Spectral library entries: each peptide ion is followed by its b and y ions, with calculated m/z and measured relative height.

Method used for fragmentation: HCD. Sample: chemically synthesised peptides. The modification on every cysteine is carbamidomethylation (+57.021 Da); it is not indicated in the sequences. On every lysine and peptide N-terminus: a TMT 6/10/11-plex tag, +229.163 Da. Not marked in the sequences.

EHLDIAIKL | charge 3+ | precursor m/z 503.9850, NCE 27
m_z=908.504; abundance=90; ion=b6
m_z=901.592; abundance=70; ion=y6
m_z=837.467; abundance=30; ion=b5
m_z=786.565; abundance=70; ion=y5
m_z=724.383; abundance=170; ion=b4
m_z=673.481; abundance=340; ion=y4
m_z=609.356; abundance=40; ion=b3
m_z=602.444; abundance=370; ion=y3
m_z=511.298; abundance=40; ion=b7^2+
m_z=496.272; abundance=170; ion=b2
m_z=489.360; abundance=529; ion=y2
m_z=454.756; abundance=659; ion=b6^2+
m_z=419.237; abundance=579; ion=b5^2+
m_z=393.786; abundance=10; ion=y5^2+
m_z=362.695; abundance=999; ion=b4^2+
m_z=305.182; abundance=60; ion=b3^2+
m_z=301.726; abundance=10; ion=y3^2+
m_z=248.639; abundance=30; ion=b2^2+
m_z=132.102; abundance=20; ion=y1

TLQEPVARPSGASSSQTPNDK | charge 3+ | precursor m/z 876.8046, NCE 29
m_z=1149.598; abundance=143; ion=y20^2+
m_z=1127.069; abundance=714; ion=b20^2+
m_z=964.505; abundance=999; ion=y17^2+
m_z=964.008; abundance=285; ion=b17^2+
m_z=913.484; abundance=285; ion=b16^2+
m_z=803.446; abundance=143; ion=y5
m_z=702.398; abundance=856; ion=y4
m_z=701.403; abundance=571; ion=b4
m_z=572.361; abundance=285; ion=b3
m_z=562.835; abundance=285; ion=b8^2+
m_z=444.302; abundance=143; ion=b2
m_z=376.276; abundance=999; ion=y1
m_z=331.218; abundance=285; ion=b1

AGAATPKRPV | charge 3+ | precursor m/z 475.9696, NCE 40
m_z=825.551; abundance=160; ion=y5
m_z=601.351; abundance=450; ion=b5
m_z=563.351; abundance=430; ion=y9^2+
m_z=534.840; abundance=90; ion=y8^2+
m_z=528.334; abundance=370; ion=b7^2+
m_z=500.303; abundance=999; ion=b4
m_z=499.321; abundance=100; ion=y7^2+
m_z=463.803; abundance=80; ion=y6^2+
m_z=429.266; abundance=669; ion=b3
m_z=413.279; abundance=130; ion=y5^2+
m_z=371.240; abundance=70; ion=y3
m_z=358.229; abundance=150; ion=b2
m_z=301.207; abundance=150; ion=b1
m_z=215.139; abundance=549; ion=y2

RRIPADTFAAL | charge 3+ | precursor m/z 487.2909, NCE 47
m_z=629.367; abundance=10; ion=b9^2+
m_z=593.848; abundance=60; ion=b8^2+
m_z=542.372; abundance=10; ion=b2
m_z=520.314; abundance=100; ion=b7^2+
m_z=469.790; abundance=999; ion=b6^2+
m_z=412.277; abundance=120; ion=b5^2+
m_z=386.271; abundance=30; ion=b1
m_z=376.758; abundance=20; ion=b4^2+
m_z=328.232; abundance=10; ion=b3^2+
m_z=271.690; abundance=40; ion=b2^2+
m_z=203.139; abundance=90; ion=y2
m_z=132.102; abundance=370; ion=y1

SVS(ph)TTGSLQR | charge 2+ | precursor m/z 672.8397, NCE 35
m_z=1170.561; abundance=60; ion=b9
m_z=929.409; abundance=30; ion=y8
m_z=762.410; abundance=370; ion=y7
m_z=661.363; abundance=190; ion=y6
m_z=560.315; abundance=200; ion=y5
m_z=503.294; abundance=160; ion=y4
m_z=416.271; abundance=330; ion=b2
m_z=317.202; abundance=480; ion=b1
m_z=303.178; abundance=100; ion=y2
m_z=175.119; abundance=999; ion=y1